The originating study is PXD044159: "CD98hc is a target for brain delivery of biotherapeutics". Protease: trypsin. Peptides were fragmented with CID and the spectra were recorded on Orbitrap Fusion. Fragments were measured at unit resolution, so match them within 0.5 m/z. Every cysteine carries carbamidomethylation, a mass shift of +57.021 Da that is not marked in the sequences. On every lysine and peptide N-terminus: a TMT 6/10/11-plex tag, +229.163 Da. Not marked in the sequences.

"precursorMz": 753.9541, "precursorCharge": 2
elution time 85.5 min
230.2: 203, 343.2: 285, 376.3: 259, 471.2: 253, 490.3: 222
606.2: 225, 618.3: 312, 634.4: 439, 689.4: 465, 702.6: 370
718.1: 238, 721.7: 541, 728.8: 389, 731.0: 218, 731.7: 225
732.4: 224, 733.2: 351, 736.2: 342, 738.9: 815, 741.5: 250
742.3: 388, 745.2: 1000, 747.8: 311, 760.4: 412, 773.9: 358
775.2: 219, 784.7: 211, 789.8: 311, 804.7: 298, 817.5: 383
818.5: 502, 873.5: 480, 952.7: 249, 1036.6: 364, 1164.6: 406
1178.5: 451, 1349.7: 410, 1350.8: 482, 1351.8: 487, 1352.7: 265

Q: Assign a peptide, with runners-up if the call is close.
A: LQYLAAQNK
Confidence in the match: 0.99
Competing matches: none

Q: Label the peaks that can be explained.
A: b1 343.2; y1 376.3; b2 471.2; y2 490.3; y3 618.3; b3 634.4; y4 689.4; precursor-18^2 745.2; y5 760.4; b5 818.5; y6 873.5; y7 1036.6; y8 1164.6

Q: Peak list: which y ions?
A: y1, y2, y3, y4, y5, y6, y7 and y8.

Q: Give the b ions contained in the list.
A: b1, b2, b3 and b5.